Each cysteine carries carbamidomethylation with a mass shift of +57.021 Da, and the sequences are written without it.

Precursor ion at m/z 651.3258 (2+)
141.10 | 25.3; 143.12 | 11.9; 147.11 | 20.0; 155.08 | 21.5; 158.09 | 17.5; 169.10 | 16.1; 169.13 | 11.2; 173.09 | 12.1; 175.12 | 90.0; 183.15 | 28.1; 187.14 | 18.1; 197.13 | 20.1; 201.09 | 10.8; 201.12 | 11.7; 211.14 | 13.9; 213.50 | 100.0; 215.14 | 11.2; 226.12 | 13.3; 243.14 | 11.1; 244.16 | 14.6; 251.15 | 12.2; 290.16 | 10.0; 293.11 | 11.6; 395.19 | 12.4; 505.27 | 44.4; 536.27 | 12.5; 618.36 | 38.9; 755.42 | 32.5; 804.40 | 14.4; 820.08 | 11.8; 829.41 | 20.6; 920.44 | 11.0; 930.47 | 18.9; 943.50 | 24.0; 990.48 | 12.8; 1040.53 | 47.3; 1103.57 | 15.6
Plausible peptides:
  GGFPGMHLGSVSR: 99%
Modified residues: none | Chemical formula: C56H88N18O16S | Monoisotopic mass: 1300.6346 Da | Precursor mass error: +1.8 ppm | Bond coverage: 5 of 12 | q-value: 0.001 | From protein: Universal stress protein Rv1996 (Rv1996, P9WLP1) | Location: 282-294 | Neutral mass: 1300.637 Da | Stretches of unproven order: G1-F3, P4-M6, G9-S12
Fragment assignments: 175.12 [y1]; 1040.53 [y10]; 505.27 [y5]; 618.36 [y6]; 755.42 [y7]; 158.09 [y1-NH3]

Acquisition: Source organism: Mycobacterium tuberculosis. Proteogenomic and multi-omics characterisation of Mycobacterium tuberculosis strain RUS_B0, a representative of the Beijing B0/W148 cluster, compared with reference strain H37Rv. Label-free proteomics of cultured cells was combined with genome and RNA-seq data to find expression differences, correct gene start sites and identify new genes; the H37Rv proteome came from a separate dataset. Conditions of this sample: material: cells; medium: Middlebrook 7H9 with OADC; extract: whole-cell lysate, in-gel trypsin digest. Enzyme: trypsin. The instrument was Q Exactive.